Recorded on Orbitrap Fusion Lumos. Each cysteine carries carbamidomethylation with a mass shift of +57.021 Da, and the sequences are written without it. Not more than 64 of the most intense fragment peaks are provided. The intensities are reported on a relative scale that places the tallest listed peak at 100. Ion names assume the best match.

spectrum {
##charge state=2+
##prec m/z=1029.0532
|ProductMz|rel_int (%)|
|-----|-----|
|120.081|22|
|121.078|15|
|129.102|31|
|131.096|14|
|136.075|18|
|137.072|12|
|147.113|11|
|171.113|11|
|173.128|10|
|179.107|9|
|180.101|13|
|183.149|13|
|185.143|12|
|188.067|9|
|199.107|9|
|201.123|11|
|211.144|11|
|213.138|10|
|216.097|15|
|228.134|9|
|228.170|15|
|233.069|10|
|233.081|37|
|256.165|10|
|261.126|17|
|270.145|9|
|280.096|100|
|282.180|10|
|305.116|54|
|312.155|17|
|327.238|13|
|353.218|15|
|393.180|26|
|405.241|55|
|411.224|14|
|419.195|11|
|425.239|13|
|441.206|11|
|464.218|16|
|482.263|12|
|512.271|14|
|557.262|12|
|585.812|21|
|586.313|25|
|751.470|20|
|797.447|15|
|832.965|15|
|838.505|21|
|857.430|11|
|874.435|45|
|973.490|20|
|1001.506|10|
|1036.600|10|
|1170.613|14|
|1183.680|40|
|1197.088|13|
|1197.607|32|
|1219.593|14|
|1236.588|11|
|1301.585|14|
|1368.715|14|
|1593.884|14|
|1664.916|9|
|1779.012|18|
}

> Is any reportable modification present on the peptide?
Yes: oxidation on M18.

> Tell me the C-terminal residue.
Asparagine, written N.

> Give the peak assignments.
280.096 (y2); 393.180 (y3); 464.218 (y4); 874.435 (y8); 1219.593 (y11); 228.170 (b2); 327.238 (b3); 751.470 (b7); 838.505 (b8); 1036.600 (b10); 1183.680 (b11); 1593.884 (b15); 797.447 (b15 2+); 1664.916 (b16); 832.965 (b16 2+); 216.097 (y2-CH4SO); 211.144 (b2-NH3); 282.180 (internal-PLA); 312.155 (internal-PVD); 411.224 (internal-VPVD); 425.239 (internal-PVDI); 482.263 (internal-PLAEA); 512.271 (internal-PVDIS); 120.081 (Imm-F)

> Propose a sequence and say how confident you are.
VKVPVDISPTFPLAEALM(+15.99)N, secure